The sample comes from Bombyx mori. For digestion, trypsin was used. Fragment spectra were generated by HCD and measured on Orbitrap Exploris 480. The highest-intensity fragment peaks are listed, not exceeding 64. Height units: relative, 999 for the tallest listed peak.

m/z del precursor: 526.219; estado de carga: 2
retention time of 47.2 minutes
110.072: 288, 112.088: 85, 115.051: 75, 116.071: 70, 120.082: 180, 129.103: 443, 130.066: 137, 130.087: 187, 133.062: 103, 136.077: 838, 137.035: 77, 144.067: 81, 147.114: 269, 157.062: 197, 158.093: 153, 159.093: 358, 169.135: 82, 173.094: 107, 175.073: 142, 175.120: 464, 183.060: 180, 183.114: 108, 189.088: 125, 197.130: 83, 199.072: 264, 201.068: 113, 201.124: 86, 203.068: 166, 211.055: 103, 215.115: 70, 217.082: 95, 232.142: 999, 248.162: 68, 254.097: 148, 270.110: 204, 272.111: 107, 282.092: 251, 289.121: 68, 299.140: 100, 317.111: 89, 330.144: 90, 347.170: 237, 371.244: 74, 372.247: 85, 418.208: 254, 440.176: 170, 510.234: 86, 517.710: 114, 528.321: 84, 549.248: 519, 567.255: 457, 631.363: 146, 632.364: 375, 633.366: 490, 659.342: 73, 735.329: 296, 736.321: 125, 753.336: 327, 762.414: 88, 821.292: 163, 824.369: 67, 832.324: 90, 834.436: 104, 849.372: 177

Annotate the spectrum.
549.248 is y4 | 175.120 is y1 | 159.093 is immonium W | 735.329 is y5 | 418.208 is y3 | 849.372 is y6 | 203.068 is b2 | 158.093 is y1-NH3 | 175.073 is a2 | 517.710 is prec-NH3++ | 317.111 is b3 | 112.088 is immonium R-NH3

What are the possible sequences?
SDNWMNER (0.99)

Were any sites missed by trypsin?
No.

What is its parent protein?
Scavenger receptor class B member 1 (101740730, A0A8R2QS78), residues 250 to 257; number of other genes with the same peptide: 1.

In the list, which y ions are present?
y1, y3, y4, y5 and y6.